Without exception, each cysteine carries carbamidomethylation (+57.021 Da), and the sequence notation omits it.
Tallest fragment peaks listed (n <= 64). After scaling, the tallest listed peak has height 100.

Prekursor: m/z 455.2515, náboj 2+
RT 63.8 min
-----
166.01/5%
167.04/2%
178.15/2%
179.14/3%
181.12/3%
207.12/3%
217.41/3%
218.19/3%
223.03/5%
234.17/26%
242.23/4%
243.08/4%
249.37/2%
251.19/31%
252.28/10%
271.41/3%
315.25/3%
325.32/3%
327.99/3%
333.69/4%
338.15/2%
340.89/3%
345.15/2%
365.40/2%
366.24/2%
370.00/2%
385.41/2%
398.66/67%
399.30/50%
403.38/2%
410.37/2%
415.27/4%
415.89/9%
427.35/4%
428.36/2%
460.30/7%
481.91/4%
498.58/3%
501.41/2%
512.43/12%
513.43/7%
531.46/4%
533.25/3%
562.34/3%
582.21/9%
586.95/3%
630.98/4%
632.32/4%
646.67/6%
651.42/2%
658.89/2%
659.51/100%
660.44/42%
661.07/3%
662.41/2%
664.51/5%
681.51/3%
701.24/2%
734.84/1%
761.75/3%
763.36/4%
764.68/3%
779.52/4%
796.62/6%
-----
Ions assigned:
ion	m/z
y2	218.19
b2-NH3	234.17
b2	251.19
y3	365.40
y6++ or b3	398.66
y4	512.43
y5	659.51
y5 13C	660.44
y6-NH3	779.52
y6	796.62
Candidate: IHFFFAK (firm, 99%)
Molecular formula: C48H64N10O8 | Calculated mass: 908.4909 Da | Share of listed intensity explained: 55% | Observed mass: 908.488 Da | Termini: one end was not made by the enzyme | Order taken from the database: A6-K7

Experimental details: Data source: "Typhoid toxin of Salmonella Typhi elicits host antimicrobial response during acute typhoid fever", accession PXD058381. Sample: Homo sapiens. Recorded for this sample: material: blood plasma, immunodepleted of 14 abundant proteins. Proteolytic enzyme: trypsin. Setup: LTQ Orbitrap Elite, CID. The fragment scans are low resolution (about ±0.5 m/z).